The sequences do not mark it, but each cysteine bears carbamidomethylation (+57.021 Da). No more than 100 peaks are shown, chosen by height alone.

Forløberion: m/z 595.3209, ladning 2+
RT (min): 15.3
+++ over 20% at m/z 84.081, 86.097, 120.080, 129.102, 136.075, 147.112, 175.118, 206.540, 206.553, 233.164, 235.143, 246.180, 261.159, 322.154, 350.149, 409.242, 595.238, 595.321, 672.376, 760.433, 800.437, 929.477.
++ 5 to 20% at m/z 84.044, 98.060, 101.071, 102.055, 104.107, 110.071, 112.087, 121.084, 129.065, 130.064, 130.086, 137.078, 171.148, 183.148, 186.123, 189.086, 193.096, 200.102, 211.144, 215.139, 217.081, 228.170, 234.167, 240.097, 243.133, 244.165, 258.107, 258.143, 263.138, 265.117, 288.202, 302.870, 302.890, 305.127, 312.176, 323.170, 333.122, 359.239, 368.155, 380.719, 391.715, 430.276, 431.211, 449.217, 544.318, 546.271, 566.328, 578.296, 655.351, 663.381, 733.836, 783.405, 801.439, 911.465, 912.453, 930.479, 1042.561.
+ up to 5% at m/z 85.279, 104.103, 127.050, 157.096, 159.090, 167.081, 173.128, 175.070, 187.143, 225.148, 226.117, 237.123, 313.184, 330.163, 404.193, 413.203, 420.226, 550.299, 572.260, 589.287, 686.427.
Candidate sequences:
1. FLEQQNAALR (99%)
Modifications: none; Molecular formula: C52H84N16O16; Calculated monoisotopic mass: 1188.6251 Da; Matched intensity: 39%; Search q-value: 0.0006; Observed mass: 1188.627 Da; Residues the ladder does not order: none
Annotated peaks: 84.044: imm(E-H2O) | 86.097: imm(L/I) | 101.071: imm(Q) | 102.055: imm(E) | 112.087: imm(R-NH3) | 120.080: imm(F) | 121.084: imm(F) isotope | 175.118: y1 | 233.164: a2 | 234.167: a2 isotope | 261.159: b2 | 288.202: y2 | 359.239: y3 | 430.276: y4 | 544.318: y5 | 595.321: precursor 2+ | 655.351: y6-NH3 | 672.376: y6 | 783.405: y7-NH3 | 800.437: y7 | 801.439: y7 isotope | 911.465: y8-H2O | 912.453: y8-NH3 | 929.477: y8 | 930.479: y8 isotope | 1042.561: y9

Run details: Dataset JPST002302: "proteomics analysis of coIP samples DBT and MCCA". This sample is of Mus musculus origin. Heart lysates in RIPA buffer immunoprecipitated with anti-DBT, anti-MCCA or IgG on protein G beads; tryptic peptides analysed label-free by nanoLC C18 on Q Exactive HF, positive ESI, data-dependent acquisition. The proteins had been digested by trypsin. Peptides were fragmented with HCD.